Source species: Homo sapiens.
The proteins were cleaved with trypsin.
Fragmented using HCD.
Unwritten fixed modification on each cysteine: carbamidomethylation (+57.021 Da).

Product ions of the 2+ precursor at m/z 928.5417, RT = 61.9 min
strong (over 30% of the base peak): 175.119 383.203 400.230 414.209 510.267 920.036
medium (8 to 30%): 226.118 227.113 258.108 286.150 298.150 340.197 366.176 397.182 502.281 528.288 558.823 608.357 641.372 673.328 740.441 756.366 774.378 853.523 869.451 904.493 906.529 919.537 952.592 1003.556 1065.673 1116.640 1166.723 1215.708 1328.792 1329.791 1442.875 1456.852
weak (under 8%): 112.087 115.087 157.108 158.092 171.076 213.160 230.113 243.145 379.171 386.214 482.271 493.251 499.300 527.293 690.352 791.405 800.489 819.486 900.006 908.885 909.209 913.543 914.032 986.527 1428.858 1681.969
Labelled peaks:
- y1, 175.119
- y3, 400.230
- y4, 528.288
- y5, 641.372
- y6, 740.441
- y7, 853.523
- y8, 952.592
- y9, 1065.673
- y10, 1166.723
- y11, 1329.791
- y12, 1442.875
- b2, 171.076
- b3, 258.108
- b4, 414.209
- b5, 527.293
- b6, 690.352
- b7, 791.405
- b8, 904.493
- b9, 1003.556
- b9^2+, 502.281
- b10, 1116.640
- b10^2+, 558.823
- b11, 1215.708
- b11^2+, 608.357
- b12, 1328.792
- b13, 1456.852
- b15, 1681.969
- y1-H2O, 157.108
- y1-NH3, 158.092
- y2-NH3, 286.150
- y3-NH3, 383.203
- b4-NH3, 397.182
- b5-NH3, 510.267
- b6-NH3, 673.328
- b7-NH3, 774.378
- b9-NH3, 986.527
- a3, 230.113
- a4, 386.214
- a5, 499.300
- a13, 1428.858
- p-H2O^2+, 919.537
- int. LV, 213.160
- int. QP, 226.118
- immonium R-NH3, 112.087
- p-H2O^2+ M+1, 920.036
Top hit: [+42.0106]-GASRLYTLVLVLQPQR
Assignment confidence: 99%
Could also be: -
Elemental formula: C84H142N24O23; Share of listed intensity explained: 83%; Measured neutral mass: 1855.069 Da